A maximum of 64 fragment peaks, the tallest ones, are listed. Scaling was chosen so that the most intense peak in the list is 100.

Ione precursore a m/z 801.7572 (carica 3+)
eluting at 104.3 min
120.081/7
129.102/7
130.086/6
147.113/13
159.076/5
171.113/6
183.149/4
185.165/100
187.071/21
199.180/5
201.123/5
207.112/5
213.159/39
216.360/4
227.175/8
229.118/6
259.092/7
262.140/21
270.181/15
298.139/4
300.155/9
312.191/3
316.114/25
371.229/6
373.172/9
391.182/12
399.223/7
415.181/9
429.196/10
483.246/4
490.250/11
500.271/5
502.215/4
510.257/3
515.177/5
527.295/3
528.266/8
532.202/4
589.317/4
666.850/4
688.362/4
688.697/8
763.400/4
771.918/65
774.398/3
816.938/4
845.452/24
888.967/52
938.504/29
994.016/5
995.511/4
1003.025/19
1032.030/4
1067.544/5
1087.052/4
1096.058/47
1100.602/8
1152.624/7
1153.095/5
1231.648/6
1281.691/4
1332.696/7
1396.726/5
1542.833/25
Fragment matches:
y(1)	147.113
y(2)	262.140
y(3)	391.182
y(4)	490.250
y(5)	589.317
y(7)	774.398
y(10)	1100.602
y(11)	1231.648
y(12)	1332.696
y(12)(2+)	666.850
y(14)	1542.833
y(14)(2+)	771.918
y(15)(2+)	845.452
y(16)(2+)	888.967
y(17)(2+)	938.504
y(18)(2+)	1003.025
y(19)(2+)	1067.544
y(20)(2+)	1096.058
b(2)	213.159
b(3)	270.181
b(4)	399.223
b(5)	528.266
y(1)-H2O	129.102
y(1)-NH3	130.086
y(3)-H2O	373.172
y(14)-NH3(2+)	763.400
y(18)-H2O(2+)	994.016
y(20)-H2O(2+)	1087.052
b(5)-H2O	510.257
a(2)	185.165
a(4)	371.229
a(5)	500.271
internal-GE-CO	159.076
internal-LG	171.113
internal-GE	187.071
internal-EV-CO	201.123
internal-EV	229.118
internal-EE	259.092
internal-LGE	300.155
internal-PLT	312.191
internal-GEE	316.114
internal-GEEV	415.181
internal-LGEE	429.196
immonium F	120.081
Ranking:
1) VLGEEVSFPLTMGRLGQVVEDK (prob. 0.99)
PTMs: none; Calculated monoisotopic mass: 2402.2515 Da; Precursor error: -0.7 ppm; Intensity explained: 88%; Cleavages seen: 16 of 21; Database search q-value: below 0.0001; Precursor neutral mass: 2402.250 Da; Order taken from the database: V1-L2, P9-L10, G13-L15, G16-Q17

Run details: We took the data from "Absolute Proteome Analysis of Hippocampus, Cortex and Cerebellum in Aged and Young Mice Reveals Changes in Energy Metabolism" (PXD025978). Sample source (organism): Mus musculus. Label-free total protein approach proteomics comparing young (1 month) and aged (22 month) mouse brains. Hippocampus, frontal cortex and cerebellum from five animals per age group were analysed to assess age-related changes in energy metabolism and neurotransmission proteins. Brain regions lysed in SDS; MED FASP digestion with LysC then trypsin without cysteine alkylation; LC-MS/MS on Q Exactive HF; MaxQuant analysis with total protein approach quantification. The sample: strain: C57BL/10J; extract: SDS lysate, MED FASP LysC and trypsin digest. Protein digestion was performed with trypsin. Instrument: Q Exactive HF, HCD.